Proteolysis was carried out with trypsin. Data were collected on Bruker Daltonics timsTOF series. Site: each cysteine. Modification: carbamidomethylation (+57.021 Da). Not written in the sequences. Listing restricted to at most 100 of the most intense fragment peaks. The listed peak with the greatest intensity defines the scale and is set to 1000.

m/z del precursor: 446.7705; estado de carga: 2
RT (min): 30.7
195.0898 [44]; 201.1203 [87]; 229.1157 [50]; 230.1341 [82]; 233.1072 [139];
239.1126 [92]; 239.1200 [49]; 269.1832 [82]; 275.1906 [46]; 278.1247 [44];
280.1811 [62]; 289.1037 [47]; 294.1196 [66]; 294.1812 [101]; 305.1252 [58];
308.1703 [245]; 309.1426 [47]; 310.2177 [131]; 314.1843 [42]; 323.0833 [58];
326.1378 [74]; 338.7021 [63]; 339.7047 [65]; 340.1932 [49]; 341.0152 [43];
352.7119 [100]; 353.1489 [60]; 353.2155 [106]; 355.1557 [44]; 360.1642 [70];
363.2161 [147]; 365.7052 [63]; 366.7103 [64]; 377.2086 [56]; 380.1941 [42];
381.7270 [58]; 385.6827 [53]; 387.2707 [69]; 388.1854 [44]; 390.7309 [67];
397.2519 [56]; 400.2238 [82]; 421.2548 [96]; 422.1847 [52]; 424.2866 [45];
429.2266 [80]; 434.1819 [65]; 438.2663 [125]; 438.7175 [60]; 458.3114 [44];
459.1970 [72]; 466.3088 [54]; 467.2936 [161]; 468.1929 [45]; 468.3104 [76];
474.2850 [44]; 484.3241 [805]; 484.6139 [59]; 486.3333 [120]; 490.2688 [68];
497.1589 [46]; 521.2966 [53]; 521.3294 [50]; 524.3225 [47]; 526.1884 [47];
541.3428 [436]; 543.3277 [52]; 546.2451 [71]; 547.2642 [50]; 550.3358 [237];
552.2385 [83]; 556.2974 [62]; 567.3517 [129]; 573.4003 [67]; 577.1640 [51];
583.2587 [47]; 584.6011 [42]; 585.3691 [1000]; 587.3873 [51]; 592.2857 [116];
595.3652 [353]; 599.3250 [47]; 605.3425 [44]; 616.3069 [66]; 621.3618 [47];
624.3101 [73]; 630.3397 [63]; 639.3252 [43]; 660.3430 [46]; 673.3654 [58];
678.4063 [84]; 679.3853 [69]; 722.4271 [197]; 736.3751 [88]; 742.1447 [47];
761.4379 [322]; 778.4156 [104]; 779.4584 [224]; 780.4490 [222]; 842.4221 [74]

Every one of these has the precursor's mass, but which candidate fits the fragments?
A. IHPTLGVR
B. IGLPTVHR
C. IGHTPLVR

Option C.

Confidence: 0.99
Annotation:
387.2707: y3
484.3241: y4
585.3691: y5
722.4271: y6
779.4584: y7
308.1703: b3
466.3088: y4-H2O
467.2936: y4-NH3
352.7119: y6-H2O 2+
761.4379: y7-H2O